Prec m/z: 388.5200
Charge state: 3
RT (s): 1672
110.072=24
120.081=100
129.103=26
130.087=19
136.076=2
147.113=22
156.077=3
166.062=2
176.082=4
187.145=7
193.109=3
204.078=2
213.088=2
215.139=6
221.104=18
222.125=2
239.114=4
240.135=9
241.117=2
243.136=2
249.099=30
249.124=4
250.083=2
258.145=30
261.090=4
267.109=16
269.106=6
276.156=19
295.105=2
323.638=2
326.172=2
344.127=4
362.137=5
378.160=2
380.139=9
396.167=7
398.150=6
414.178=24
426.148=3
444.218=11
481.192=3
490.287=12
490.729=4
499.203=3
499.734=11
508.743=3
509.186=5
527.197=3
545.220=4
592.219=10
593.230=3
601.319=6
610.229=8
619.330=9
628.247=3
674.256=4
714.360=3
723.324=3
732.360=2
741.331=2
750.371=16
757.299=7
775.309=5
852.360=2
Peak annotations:
- 147.113: y1 +K
- 276.156: y2 +E
- 490.287: y4 +TI
- 619.330: y5 +E
- 750.371: y6 +M
- 444.218: y7++ +H
- 508.743: y8++ +E
- 414.178: b3 +FEH
- 545.220: b4 +M
- 674.256: b5 +E
- 775.309: b6 +T
- 129.103: y1-H2O
- 130.087: y1-NH3
- 258.145: y2-H2O
- 601.319: y5-H2O
- 732.360: y6-H2O
- 499.734: y8-H2O++
- 396.167: b3-H2O
- 757.299: b6-H2O
- 249.124: a2
- 187.145: internal TI-CO
- 215.139: internal TI
- 239.114: internal EH-CO
- 243.136: internal IE
- 249.099: internal EH-H2O
- 261.090: internal ME
- 267.109: internal EH
- 269.106: internal HM
- 344.127: internal MET-H2O
- 362.137: internal MET
- 380.139: internal EHM-H2O
- 398.150: internal EHM
- 110.072: H immonium
- 120.081: F immonium
Possible sequences:
1) FEHMETIEK [secure]
PTMs: none; Calculated mass: 1162.5329 Da; Intensity explained: 80%; Species: Homo sapiens; Stretches of unproven order: none

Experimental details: The biological material was derived from Homo sapiens. Fragmentation: HCD.